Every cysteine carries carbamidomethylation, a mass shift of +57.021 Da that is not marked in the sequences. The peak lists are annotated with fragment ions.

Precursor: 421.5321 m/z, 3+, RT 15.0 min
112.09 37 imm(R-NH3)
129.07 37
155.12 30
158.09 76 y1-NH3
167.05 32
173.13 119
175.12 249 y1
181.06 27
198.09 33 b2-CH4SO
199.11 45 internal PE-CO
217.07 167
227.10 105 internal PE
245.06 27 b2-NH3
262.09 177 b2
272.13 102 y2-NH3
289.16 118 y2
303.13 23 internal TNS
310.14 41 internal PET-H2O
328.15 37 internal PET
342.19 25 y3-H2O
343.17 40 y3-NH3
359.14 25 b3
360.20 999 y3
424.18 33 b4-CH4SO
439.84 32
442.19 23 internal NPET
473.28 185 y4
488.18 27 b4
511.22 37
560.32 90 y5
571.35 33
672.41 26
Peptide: M[Oxidation]NPETNSIANR
Estimated probability: 0.99
PTMs: oxidation on M1; Formula: C49H83N17O20S; Calculated mass: 1261.5721 Da; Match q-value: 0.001

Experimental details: The protease used was trypsin. The experiment used HCD for fragmentation.